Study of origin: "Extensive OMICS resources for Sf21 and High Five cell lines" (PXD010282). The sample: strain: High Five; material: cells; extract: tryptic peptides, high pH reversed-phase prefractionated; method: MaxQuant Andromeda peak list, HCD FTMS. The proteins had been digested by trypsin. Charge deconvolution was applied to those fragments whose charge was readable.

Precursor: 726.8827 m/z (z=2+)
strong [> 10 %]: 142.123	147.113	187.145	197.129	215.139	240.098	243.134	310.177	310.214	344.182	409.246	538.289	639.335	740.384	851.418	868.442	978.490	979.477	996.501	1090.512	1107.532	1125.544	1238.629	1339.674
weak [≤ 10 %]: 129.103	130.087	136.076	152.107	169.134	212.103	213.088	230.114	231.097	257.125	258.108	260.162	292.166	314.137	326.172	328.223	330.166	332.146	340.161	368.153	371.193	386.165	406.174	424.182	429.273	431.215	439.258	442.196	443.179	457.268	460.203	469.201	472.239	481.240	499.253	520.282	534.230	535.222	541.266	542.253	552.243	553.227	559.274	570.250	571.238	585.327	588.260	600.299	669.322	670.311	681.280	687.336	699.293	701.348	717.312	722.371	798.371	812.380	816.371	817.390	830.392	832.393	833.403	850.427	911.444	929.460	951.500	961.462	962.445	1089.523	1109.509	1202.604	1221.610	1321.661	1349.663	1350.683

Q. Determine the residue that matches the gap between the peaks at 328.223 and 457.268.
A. Subtraction gives 129.045, which matches the residue mass of glutamate (E) (129.043).

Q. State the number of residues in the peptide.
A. Length: 12 residues.

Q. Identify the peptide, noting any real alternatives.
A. LTLEQQTTEVYK, firm, 99%

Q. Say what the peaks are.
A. 147.113: y1, 310.177: y2, 409.246: y3, 538.289: y4, 639.335: y5, 740.384: y6, 868.442: y7, 996.501: y8, 1125.544: y9, 1238.629: y10, 1339.674: y11, 215.139: b2, 328.223: b3, 457.268: b4, 585.327: b5, 129.103: y1-18, 130.087: y1-17, 292.166: y2-18, 520.282: y4-18, 722.371: y6-18, 850.427: y7-18, 851.418: y7-17, 978.490: y8-18, 979.477: y8-17, 1107.532: y9-18, 1221.610: y10-17, 1321.661: y11-18, 197.129: b2-18, 310.214: b3-18, 439.258: b4-18, 187.145: a2, 429.273: a4, 212.103: internal-QT-18, 213.088: internal-TE-18, 230.114: internal-QT, 231.097: internal-TE, 240.098: internal-EQ-18, 243.134: internal-LE, 257.125: internal-QQ, 258.108: internal-EQ, 314.137: internal-TTE-18, 326.172: internal-TLE-18, 330.166: internal-TEV, 332.146: internal-TTE, 344.182: internal-TLE, 371.193: internal-LEQ, 386.165: internal-EQQ, 431.215: internal-TTEV, 460.203: internal-QTTE, 472.239: internal-TLEQ, 499.253: internal-LEQQ, 136.076: imm Y

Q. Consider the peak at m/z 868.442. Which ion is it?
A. m/z 868.442 represents y7, namely the last 7 residues (QTTEVYK), charge 1+.